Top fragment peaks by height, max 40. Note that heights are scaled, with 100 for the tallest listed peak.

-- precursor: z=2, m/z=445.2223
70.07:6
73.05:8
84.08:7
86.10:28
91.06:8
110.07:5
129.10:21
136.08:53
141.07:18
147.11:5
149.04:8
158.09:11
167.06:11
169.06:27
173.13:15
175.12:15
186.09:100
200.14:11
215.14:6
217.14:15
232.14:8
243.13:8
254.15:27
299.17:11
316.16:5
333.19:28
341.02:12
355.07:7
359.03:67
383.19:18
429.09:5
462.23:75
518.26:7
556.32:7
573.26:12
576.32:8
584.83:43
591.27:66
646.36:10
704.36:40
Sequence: ANLEETGR (99%)
Modifications: none | Molecular formula: C35H60N12O15 | Calculated monoisotopic mass: 888.4301 Da | Error: -0.1 ppm | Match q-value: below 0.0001 | Source protein: ATP synthase subunit alpha (100118763, A0A7M6UW39) | Species: Nasonia vitripennis | Precursor neutral mass: 888.430 Da
Peak annotations: 86.10 is imm L/I; 158.09 is a2; 169.06 is b2-17; 175.12 is y1; 186.09 is b2; 215.14 is internal LE-28; 232.14 is y2; 243.13 is internal LE; 299.17 is b3; 316.16 is y3-17; 333.19 is y3; 462.23 is y4; 573.26 is y5-18; 591.27 is y5; 704.36 is y6

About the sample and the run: The origin of the sample is Nasonia vitripennis. The digestion used trypsin. What were the spectra measured on? Q Exactive HF.